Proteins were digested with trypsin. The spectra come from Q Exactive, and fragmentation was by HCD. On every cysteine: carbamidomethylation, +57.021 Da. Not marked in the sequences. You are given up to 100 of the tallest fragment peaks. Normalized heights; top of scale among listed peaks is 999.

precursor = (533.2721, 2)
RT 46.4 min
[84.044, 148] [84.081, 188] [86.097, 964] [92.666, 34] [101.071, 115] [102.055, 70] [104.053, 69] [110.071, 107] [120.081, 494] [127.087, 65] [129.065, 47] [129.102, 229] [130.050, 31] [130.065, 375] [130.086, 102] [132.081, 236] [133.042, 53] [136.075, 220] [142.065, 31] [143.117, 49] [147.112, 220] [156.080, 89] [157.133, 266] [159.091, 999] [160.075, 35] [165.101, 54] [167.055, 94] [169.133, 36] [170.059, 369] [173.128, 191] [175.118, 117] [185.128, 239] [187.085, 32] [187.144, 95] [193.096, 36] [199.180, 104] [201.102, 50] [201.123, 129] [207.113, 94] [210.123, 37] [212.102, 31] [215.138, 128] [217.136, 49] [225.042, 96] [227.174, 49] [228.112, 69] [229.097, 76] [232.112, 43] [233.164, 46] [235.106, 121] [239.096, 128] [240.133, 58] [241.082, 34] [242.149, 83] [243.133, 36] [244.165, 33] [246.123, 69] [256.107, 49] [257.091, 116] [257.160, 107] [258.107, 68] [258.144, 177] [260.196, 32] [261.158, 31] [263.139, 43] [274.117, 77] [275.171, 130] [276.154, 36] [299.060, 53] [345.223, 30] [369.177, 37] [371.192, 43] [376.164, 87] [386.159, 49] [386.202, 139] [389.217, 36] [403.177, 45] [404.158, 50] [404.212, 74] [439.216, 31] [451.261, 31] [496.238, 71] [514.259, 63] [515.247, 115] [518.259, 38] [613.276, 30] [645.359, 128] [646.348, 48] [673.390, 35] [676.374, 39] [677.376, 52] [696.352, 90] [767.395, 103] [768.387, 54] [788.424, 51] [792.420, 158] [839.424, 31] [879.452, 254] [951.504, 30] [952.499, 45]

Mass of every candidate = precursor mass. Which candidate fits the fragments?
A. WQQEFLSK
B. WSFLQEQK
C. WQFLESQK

B: WSFLQEQK. In terms of matched b and y ions, the counts are 2 for A, 7 for B and 4 for C.

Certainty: very strong, 99%
Labelled peaks:
* 84.04 = imm E-H2O
* 84.08 = imm K-NH3
* 86.10 = imm L/I
* 101.07 = imm Q
* 102.06 = imm E
* 120.08 = imm F
* 129.10 = y1-H2O
* 130.09 = y1-NH3
* 147.11 = y1
* 159.09 = imm W
* 246.12 = a2
* 256.11 = b2-H2O
* 257.16 = y2-H2O
* 258.14 = y2-NH3
* 274.12 = b2
* 275.17 = y2
* 371.19 = LQE internal
* 386.20 = y3-H2O
* 389.22 = FLQ internal
* 403.18 = b3-H2O
* 404.21 = y3
* 514.26 = y4-H2O
* 515.25 = y4-NH3
* 518.26 = FLQE internal
* 645.36 = y5
* 792.42 = y6
* 879.45 = y7